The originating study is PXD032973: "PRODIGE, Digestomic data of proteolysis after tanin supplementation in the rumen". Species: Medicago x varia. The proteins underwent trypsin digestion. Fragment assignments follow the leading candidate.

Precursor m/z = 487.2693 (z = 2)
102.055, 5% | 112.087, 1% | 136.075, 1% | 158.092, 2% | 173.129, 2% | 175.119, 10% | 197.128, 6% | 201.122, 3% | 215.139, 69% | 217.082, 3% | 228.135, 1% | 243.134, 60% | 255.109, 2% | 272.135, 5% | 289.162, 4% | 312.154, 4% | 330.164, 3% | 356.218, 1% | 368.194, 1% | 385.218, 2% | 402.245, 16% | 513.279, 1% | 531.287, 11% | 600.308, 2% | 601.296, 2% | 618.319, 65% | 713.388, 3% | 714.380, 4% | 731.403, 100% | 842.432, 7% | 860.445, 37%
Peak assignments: [(175.119, "y1 +R"), (289.162, "y2 +N"), (402.245, "y3 +L"), (531.287, "y4 +E"), (618.319, "y5 +S"), (731.403, "y6 +I"), (860.445, "y7 +E"), (243.134, "b2 +IE"), (356.218, "b3 +I"), (158.092, "y1-NH3"), (272.135, "y2-NH3"), (385.218, "y3-NH3"), (513.279, "y4-H2O"), (600.308, "y5-H2O"), (601.296, "y5-NH3"), (713.388, "y6-H2O"), (714.380, "y6-NH3"), (842.432, "y7-H2O"), (215.139, "a2"), (173.129, "internal-IS-CO"), (201.122, "internal-IS"), (217.082, "internal-SE"), (228.135, "internal-LN"), (312.154, "internal-EIS-H2O"), (330.164, "internal-EIS"), (102.055, "immonium E"), (112.087, "immonium R-NH3")]
Top candidate: IEISELNR
Conf.: secure, 99%
Elemental formula: C41H72N12O15
Calculated mass: 972.5240 Da
Error: +0.0 ppm
Backbone bonds with an ion: 7 of 7
Order not fixed by the main ion series: none